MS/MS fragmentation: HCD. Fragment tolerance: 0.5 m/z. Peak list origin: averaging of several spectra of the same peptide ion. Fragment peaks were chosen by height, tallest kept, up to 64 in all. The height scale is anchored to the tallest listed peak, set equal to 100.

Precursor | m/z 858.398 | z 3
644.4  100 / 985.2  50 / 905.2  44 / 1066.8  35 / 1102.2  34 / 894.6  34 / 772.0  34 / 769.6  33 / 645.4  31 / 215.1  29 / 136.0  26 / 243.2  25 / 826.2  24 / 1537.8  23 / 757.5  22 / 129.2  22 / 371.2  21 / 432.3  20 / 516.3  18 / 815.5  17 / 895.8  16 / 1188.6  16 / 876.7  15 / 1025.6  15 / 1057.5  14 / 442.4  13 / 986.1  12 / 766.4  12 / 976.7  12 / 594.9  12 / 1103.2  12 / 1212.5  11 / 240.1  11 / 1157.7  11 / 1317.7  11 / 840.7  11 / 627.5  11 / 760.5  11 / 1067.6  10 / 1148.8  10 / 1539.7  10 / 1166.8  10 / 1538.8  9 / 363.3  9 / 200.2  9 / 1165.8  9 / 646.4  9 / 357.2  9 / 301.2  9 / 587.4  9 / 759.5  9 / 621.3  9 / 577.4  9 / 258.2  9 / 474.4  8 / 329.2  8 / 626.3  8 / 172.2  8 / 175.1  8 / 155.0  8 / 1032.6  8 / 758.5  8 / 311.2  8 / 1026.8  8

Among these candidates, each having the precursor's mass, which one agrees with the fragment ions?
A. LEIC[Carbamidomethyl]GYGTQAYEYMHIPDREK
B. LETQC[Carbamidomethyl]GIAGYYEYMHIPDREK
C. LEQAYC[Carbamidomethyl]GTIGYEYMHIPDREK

Candidate C: LEQAYC[Carbamidomethyl]GTIGYEYMHIPDREK. Count of matched b and y ions: 12 for A, 10 for B and 20 for C.

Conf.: 0.99
Peak assignments: y5 (644.4); y16++ (985.2); y15++ (905.2); y17++ (1066.8); y18++ (1102.2); y7 (894.6); y12++ (769.6); y5 iso1 (645.4); a2 (215.1); imm. Y (136.0); b2 (243.2); y13++ (826.2); y12 (1537.8); y6 (757.5); y1-H2O (129.2); b3 (371.2); y3 (432.3); y9 (1188.6); y14++ (876.7); y8 (1025.6); y17-H2O++ (1057.5); b4 (442.4); y9++ (594.9); y10 (1317.7); b14++ (840.7); y12-H2O++ (760.5); y12 iso1 (1538.8); b5-H2O (587.4); y2-H2O (258.2); y5-H2O (626.3); y6 iso1 (758.5); y8 iso1 (1026.8)